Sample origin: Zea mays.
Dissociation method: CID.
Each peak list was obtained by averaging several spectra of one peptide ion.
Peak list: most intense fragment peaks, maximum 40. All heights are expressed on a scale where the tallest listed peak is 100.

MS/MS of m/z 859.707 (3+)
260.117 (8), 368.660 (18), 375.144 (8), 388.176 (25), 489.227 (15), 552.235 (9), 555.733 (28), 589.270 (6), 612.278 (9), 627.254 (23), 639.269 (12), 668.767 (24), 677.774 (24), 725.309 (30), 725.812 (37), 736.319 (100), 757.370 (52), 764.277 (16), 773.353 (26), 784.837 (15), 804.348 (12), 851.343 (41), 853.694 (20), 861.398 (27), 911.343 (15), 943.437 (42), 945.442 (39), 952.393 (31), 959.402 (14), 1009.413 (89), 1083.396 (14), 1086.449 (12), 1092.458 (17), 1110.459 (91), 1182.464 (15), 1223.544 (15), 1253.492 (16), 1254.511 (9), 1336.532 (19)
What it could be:
1. SATGATC[Carbamidomethyl]DFN[Deamidated]GVATLTGTDPSSGTC[Carbamidomethyl]K | 99%
Modifications: carbamidomethylation on C7, deamidation on N10 and carbamidomethylation on C25
Monoisotopic mass: 2576.1007 Da
Cleavages seen: 16 of 25
Stretches of unproven order: S1-T3, G4-A5, C7-D8, N10-G11, S22-K26
Peak annotations: b3 260.117, y7 2+ 368.660, internal TGTD 375.144, b5 388.176, b6 489.227, y5 552.235, y11 2+ 555.733, y12 2+ 612.278, y6 639.269, y7 736.319, b8 764.277, y8 851.343, prec-H2O 3+ 853.694, b9 911.343, y9 952.393, y10 1009.413, b11 1083.396, y21-H2O 2+ 1086.449, y11-H2O 1092.458, y11 1110.459, b12 1182.464, y12 1223.544, b13 1253.492, b13 M+1 1254.511, b14-H2O 1336.532